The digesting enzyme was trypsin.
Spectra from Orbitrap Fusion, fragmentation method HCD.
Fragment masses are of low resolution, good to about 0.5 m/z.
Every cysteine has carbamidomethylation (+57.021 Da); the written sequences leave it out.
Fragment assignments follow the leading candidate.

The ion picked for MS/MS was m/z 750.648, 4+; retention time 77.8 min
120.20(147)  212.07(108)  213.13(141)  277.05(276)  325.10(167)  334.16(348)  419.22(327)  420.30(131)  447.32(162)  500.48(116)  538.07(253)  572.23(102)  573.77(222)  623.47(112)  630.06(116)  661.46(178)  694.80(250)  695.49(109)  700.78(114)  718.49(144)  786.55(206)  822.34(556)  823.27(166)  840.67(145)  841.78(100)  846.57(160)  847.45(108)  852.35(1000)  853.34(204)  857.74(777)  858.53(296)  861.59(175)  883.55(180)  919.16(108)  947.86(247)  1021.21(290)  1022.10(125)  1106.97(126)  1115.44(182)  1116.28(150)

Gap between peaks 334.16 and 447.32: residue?
They sit 113.16 apart, and that matches leucine or isoleucine (L/I) (residue mass 113.08).

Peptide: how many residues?
A total of 30 residues.

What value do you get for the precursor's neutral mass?
By the relation M = (m/z − 1.00728) × 4, M is 2998.563 Da.

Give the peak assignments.
120.20 -> F immonium | 277.05 -> b2 | 334.16 -> b3 | 419.22 -> a4 | 447.32 -> b4 | 538.07 -> y9(2+) | 572.23 -> y16(3+) | 630.06 -> y11(2+) | 694.80 -> y12(2+) | 786.55 -> y14(2+) | 822.34 -> y15(2+) | 857.74 -> y16(2+) | 861.59 -> y7 | 919.16 -> b20-H2O(2+) | 1021.21 -> y20(2+) | 1115.44 -> y22(2+)

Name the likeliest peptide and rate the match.
* FEGIPGGISTGGNVAAALELAGRPEFQGKR (firm)

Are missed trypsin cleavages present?
Number missed: 1, directly after K29.